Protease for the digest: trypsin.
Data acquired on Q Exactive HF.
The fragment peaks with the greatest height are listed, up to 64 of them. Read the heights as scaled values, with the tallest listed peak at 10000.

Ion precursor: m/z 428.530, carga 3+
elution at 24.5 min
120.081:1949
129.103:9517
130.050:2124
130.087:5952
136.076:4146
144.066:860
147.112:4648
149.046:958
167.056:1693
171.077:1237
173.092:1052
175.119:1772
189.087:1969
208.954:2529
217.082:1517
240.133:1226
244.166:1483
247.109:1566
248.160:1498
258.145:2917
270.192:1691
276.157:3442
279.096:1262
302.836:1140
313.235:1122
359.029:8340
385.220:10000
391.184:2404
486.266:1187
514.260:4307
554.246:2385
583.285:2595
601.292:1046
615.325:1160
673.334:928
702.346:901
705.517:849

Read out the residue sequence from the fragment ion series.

The 3+ precursor ion, m/z 428.530, has neutral mass 1282.568 Da.

y ions: C-terminus first, starting mass water plus a proton (19.018):
y1 147.112: +128.094 = K
y2 276.157: +129.045 = E
y3 391.184: +115.027 = D
y4 554.246: +163.062 = Y
From the end of the y ladder to the whole peptide (MH+): 729.33 = a stretch that the mass alone does not identify

b series from the N-terminal end, starting value H+ (1.007):
b2 270.192: +269.185 = a gap that could be L/I + R
b3 385.220: +115.028 = D
b4 514.260: +129.040 = E
b5 601.292: +87.032 = S

Given the precursor mass, the b ion at 601.292 and the y ion at 554.246 break bonds that are 129.04 apart: E

So far the sequence reads [269.185]DESEYDEK, with masses in place of the unread parts.

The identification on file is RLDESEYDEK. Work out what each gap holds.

RL accounts for the 269.185 gap (calc. 269.185).
Total: 1282.568 Da calculated, 1282.568 Da from the precursor.

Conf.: confident, 99%
Annotated peaks:
- 129.103: y1-H2O
- 130.087: y1-NH3
- 136.076: immonium Y
- 147.112: y1
- 189.087: ES-CO internal
- 217.082: ES internal
- 258.145: y2-H2O
- 270.192: b2
- 276.157: y2
- 279.096: YD internal
- 385.220: b3
- 391.184: y3
- 486.266: a4
- 514.260: b4
- 554.246: y4
- 583.285: b5-H2O
- 601.292: b5